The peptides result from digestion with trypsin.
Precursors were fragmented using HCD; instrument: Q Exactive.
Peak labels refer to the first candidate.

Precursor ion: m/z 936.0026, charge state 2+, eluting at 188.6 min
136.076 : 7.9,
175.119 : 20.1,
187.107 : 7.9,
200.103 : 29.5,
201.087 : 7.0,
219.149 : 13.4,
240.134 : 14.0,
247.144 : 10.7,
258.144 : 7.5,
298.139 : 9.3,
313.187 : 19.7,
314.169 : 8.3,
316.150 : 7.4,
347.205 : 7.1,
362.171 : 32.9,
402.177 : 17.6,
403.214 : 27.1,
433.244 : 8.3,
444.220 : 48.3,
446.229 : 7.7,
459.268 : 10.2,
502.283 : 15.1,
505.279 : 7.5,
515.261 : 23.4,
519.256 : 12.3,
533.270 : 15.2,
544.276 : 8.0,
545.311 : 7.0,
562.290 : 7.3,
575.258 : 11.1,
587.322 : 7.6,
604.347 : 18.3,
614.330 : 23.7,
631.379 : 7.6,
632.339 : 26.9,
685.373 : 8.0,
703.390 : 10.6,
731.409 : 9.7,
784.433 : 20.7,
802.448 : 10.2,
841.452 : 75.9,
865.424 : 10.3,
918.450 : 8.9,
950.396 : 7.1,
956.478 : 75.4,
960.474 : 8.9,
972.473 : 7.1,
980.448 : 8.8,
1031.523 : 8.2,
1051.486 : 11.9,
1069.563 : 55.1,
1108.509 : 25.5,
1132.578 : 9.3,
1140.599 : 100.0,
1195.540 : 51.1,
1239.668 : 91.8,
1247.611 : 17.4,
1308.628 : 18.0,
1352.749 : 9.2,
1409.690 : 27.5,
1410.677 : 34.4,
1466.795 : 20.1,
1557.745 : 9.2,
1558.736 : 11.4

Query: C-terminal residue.
It is arginine (R).

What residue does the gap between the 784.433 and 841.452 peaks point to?
That is a gap of 57.019, so it matches glycine (G) (residue mass 57.021).

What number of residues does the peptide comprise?
It has 20 residues.

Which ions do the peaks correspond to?
y1 at 175.119; y5 at 459.268; y8 at 784.433; y9 at 841.452; y10 at 956.478; y11 at 1069.563; y12 at 1140.599; y13 at 1239.668; y14 at 1352.749; y16 at 1466.795; b2 at 187.107; b3 at 258.144; b6 at 519.256; b7 at 632.339; b8 at 731.409; b9 at 802.448; y12-NH3++ at 562.290; b3-H2O at 240.134; b5-H2O at 444.220; b7-H2O at 614.330; a7 at 604.347; int(EA) at 201.087

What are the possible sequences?
VSAFGGIVAIN(+0.98)GPVEAAAAR
Match confidence: almost certain, 99%

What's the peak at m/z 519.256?
The signal at m/z 519.256 corresponds to b6, namely the first 6 residues (VSAFGG), charge 1+.

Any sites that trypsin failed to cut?
Count: 0.